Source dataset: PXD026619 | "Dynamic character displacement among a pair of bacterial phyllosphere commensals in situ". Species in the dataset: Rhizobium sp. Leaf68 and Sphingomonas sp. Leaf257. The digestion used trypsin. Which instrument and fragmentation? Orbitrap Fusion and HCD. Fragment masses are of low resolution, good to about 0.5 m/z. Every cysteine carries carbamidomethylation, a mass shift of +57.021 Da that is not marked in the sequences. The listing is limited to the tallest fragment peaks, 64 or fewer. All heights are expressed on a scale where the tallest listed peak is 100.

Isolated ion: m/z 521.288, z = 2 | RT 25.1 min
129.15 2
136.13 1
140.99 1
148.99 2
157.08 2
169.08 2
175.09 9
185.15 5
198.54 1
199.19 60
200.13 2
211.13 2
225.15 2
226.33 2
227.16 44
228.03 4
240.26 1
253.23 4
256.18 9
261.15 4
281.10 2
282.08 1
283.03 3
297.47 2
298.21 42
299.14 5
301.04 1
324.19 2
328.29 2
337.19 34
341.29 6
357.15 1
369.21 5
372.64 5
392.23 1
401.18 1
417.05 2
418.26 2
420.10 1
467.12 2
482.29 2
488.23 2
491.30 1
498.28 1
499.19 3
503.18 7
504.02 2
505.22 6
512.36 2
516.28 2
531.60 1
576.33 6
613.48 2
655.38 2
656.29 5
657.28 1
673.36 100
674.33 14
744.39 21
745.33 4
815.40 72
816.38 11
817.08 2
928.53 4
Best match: ILAAPASQDR
Confidence: uncertain
Other candidates: LLAAPASQDR - uncertain
I/L variants: identical fragment masses.
Precursor neutral mass: 1040.561 Da
Labelled peaks (top candidate): y1 +R = 175.09; y3 +QD = 418.26; y4 +S = 505.22; y5 +A = 576.33; y6 +P = 673.36; y6^2+ = 337.19; y7 +A = 744.39; y7^2+ = 372.64; y8 +A = 815.40; y9 +L = 928.53; b2 +IL = 227.16; b3 +A = 298.21; b4 +A = 369.21; y1-H2O = 157.08; y6-H2O = 655.38; y6-NH3 = 656.29; a2 = 199.19; a4 = 341.29; y6-NH3 isotope = 657.28; y6 isotope = 674.33; y7 isotope = 745.33; y8 isotope = 816.38